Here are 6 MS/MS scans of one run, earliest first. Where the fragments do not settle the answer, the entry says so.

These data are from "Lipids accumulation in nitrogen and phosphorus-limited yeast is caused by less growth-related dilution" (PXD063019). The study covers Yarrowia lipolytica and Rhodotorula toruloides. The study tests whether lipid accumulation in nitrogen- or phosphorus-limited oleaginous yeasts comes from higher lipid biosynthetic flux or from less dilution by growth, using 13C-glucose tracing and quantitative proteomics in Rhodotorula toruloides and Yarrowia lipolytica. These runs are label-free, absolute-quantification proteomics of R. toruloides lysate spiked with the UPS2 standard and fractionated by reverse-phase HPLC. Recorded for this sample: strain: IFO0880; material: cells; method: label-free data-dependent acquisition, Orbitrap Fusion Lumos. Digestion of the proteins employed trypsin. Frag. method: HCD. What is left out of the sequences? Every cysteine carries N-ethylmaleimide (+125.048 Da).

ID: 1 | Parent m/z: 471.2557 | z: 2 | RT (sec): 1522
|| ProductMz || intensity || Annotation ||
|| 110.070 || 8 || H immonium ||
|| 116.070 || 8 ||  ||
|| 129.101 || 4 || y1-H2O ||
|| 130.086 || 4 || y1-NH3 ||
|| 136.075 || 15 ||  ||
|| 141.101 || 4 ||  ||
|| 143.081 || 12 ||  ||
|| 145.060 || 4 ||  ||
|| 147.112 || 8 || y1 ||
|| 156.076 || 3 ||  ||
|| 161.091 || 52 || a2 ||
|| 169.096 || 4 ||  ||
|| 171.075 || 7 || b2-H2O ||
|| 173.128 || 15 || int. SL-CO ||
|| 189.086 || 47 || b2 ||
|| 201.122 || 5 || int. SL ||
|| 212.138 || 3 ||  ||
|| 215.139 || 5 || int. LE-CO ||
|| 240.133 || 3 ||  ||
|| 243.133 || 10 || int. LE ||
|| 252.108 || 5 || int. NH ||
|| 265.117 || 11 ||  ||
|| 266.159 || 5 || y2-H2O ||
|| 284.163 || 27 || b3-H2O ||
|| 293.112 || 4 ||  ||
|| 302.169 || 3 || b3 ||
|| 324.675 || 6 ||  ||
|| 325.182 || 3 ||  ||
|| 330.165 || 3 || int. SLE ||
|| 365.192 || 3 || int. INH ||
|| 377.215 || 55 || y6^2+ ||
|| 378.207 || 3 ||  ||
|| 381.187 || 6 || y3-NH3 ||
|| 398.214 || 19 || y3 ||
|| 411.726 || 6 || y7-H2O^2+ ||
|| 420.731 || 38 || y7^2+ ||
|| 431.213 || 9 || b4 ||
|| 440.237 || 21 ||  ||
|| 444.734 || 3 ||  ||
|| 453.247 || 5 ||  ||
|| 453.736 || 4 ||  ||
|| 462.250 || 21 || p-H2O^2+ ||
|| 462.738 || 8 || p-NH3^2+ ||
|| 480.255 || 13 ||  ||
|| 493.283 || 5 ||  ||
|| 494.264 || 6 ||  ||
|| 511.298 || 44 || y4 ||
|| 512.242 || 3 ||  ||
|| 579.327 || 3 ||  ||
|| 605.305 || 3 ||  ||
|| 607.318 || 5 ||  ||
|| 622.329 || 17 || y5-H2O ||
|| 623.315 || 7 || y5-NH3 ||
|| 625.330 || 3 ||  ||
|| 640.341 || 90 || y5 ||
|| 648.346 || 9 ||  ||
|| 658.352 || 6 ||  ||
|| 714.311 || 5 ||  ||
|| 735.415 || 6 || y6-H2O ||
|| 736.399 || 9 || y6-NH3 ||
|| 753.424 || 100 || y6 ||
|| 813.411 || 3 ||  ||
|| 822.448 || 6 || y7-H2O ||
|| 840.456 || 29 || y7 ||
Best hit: TSLEINHK
Match confidence: secure
Bonds covered: 6 of 7 | Cleavage: one end was not made by the enzyme

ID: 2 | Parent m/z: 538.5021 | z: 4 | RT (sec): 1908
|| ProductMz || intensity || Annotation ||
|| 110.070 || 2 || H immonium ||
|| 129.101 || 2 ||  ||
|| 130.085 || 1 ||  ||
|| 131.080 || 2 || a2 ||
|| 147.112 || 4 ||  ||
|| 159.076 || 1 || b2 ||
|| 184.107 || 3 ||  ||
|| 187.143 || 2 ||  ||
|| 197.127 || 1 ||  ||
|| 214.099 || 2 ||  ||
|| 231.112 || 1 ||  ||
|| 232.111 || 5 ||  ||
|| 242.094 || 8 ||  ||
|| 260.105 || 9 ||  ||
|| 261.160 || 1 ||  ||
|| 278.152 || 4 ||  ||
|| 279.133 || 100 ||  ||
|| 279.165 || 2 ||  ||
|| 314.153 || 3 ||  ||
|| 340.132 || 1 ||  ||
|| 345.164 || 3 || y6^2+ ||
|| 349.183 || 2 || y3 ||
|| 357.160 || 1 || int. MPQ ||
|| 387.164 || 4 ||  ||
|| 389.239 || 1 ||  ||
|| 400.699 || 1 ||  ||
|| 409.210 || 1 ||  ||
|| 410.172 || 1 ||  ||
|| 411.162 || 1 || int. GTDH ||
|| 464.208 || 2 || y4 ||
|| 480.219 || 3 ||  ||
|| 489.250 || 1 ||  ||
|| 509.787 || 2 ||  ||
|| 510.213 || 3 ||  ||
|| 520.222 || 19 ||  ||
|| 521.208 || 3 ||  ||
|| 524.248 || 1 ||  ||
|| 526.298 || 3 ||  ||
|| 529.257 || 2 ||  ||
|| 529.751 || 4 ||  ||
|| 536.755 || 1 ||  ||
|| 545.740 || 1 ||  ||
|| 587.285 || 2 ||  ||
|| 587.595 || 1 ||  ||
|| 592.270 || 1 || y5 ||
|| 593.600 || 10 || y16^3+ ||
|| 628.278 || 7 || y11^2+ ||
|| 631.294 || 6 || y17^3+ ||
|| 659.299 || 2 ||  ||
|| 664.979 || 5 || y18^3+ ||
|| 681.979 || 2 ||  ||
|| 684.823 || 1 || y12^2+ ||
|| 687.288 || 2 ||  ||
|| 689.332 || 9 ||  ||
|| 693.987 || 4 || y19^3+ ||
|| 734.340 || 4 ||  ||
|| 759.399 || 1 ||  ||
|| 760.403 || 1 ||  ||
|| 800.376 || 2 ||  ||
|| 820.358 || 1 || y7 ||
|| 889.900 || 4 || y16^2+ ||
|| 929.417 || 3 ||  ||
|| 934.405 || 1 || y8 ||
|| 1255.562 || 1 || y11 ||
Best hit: ASTIGTDHIPSHNMPQN[Deamidated]SSR
Match confidence: probable
Bonds covered: 12 of 19

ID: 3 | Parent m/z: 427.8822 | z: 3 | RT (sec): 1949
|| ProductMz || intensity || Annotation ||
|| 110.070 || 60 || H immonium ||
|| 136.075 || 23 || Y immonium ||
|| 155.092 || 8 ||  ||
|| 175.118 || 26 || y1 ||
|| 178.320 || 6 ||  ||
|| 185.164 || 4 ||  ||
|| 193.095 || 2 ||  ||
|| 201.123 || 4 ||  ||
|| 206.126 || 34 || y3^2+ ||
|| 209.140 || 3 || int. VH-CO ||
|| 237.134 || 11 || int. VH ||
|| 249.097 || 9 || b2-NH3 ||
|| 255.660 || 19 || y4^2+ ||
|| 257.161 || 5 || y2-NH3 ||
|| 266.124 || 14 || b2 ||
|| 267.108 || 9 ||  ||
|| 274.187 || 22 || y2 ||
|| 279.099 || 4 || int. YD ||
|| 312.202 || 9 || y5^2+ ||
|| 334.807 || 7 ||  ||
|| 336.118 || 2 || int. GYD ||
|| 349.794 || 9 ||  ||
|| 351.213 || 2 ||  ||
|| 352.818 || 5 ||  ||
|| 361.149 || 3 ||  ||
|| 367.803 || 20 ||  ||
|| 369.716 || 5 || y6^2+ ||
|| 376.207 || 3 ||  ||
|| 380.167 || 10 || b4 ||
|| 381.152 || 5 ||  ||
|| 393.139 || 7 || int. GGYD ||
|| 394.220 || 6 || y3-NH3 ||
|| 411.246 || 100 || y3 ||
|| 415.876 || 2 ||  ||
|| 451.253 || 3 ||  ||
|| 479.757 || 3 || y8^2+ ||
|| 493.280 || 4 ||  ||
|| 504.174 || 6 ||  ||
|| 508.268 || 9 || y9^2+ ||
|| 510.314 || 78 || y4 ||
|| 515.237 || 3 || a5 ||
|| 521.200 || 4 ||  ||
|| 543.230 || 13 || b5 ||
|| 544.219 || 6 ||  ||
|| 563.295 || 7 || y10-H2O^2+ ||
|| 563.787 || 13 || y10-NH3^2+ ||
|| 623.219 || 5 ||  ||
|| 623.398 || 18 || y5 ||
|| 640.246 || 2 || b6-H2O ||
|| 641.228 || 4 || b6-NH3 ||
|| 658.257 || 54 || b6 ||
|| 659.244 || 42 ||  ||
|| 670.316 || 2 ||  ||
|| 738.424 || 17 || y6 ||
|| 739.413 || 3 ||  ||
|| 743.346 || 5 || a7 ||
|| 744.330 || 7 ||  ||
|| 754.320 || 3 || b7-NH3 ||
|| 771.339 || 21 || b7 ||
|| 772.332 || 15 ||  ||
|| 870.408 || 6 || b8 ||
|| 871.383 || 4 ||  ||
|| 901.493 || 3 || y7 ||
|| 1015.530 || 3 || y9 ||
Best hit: HQGGYDIVHVR as its M+1 isotope
Match confidence: uncertain
Next best: HQ[Deamidated]GGYDIVHVR, uncertain
Either deamidation, or the instrument picked a heavier isotope.

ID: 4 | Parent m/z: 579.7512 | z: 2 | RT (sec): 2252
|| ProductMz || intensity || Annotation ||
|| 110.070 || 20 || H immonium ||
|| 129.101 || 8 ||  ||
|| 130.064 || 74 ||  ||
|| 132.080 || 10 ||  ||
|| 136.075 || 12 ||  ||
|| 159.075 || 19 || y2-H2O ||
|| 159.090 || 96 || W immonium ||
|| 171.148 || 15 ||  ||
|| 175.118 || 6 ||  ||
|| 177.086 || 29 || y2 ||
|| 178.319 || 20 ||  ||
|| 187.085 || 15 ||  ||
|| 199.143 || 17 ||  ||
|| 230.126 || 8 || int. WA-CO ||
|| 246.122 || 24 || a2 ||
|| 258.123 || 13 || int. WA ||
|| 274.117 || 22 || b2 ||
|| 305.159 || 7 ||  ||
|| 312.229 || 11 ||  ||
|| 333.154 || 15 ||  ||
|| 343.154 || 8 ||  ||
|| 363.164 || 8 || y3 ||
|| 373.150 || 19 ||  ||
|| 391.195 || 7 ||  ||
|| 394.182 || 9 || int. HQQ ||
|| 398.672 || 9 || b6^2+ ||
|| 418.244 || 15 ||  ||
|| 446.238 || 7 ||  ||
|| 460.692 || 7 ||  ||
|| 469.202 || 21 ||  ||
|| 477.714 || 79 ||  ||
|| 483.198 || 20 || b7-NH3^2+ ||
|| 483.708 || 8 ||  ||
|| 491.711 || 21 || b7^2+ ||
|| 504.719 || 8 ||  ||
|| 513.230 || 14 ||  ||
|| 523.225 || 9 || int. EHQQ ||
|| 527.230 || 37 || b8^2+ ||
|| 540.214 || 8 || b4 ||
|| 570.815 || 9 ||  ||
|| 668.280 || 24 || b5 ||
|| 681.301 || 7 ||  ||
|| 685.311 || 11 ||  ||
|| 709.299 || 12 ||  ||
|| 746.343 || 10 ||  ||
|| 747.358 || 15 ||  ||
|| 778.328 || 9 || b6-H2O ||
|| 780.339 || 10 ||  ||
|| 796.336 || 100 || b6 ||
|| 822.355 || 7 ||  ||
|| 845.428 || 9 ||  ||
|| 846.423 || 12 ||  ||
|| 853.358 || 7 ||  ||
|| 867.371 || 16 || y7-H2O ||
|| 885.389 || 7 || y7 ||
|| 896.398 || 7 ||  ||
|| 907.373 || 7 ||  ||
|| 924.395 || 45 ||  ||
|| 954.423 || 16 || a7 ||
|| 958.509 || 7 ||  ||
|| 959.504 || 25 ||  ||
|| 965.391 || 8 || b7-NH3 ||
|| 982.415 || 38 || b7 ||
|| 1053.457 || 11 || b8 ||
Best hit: SWEHQQWAS
Match confidence: secure
Bonds covered: 6 of 8 | Cleavage: one end was not made by the enzyme

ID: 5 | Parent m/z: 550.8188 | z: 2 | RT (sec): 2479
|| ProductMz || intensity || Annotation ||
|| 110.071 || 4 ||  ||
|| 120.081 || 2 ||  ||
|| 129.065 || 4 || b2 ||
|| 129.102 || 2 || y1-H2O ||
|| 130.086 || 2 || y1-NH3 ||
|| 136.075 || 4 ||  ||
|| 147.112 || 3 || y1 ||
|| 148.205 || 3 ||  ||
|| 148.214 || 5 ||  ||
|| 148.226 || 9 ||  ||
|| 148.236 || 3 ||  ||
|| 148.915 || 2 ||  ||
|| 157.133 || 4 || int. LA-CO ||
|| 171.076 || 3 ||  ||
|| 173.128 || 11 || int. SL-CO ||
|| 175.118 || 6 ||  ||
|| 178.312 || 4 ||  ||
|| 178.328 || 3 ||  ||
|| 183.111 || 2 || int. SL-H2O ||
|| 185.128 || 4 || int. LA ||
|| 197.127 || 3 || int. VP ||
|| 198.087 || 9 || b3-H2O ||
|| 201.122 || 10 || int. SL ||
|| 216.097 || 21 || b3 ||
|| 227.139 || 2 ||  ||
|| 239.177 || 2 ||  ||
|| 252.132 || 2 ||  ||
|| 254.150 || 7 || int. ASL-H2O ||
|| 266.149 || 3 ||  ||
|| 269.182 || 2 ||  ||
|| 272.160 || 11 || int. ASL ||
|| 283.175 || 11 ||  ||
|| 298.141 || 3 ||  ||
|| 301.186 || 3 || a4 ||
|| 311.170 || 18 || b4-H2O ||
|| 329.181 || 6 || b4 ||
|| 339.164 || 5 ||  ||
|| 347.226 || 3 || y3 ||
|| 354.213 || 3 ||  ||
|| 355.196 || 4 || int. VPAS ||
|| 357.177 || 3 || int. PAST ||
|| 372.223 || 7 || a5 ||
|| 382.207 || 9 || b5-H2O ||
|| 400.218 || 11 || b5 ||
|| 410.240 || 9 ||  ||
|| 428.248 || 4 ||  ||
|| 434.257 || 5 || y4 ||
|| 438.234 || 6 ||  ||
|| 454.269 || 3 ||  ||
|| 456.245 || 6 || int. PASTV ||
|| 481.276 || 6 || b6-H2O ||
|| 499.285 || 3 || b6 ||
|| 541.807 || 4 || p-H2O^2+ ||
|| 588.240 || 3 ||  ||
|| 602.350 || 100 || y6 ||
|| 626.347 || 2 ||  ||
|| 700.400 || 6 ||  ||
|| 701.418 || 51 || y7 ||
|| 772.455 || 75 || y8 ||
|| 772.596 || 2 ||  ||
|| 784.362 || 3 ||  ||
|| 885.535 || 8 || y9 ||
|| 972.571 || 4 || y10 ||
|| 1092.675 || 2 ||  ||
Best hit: GASLAVPASTVK
Match confidence: probable
Bonds covered: 8 of 11

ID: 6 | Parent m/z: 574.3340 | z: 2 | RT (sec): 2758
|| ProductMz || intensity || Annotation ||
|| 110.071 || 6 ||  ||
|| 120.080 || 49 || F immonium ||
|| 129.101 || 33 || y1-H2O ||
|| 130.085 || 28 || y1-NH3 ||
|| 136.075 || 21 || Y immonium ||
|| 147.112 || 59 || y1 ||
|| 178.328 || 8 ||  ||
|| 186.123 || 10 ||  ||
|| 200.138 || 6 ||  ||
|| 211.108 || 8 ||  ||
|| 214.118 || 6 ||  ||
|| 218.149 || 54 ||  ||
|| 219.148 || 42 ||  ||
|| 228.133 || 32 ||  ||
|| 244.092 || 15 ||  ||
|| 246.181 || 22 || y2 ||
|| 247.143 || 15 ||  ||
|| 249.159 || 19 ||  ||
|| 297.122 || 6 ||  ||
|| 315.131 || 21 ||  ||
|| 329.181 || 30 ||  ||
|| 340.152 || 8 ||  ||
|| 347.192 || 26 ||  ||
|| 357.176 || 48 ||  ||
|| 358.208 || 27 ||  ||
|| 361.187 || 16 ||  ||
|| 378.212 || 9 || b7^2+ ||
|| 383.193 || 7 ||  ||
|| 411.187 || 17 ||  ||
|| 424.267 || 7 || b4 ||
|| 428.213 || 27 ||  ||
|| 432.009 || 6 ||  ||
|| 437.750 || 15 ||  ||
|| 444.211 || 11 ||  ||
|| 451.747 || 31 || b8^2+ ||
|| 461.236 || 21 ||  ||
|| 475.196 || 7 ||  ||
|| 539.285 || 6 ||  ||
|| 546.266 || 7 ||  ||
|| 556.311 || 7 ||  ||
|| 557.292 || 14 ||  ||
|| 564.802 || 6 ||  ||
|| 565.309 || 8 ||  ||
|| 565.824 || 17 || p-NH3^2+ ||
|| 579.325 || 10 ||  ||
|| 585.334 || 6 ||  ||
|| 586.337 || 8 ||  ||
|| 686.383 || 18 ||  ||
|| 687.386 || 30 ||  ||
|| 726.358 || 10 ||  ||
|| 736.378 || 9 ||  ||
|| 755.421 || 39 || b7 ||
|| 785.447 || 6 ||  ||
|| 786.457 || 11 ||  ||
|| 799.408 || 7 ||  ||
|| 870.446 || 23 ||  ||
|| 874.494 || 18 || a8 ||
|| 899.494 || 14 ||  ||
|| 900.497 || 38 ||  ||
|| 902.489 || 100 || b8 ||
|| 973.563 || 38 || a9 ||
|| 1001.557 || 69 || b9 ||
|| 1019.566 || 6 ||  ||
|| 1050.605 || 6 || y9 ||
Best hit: PGLRPYAFVK
Match confidence: secure
Bonds covered: 5 of 9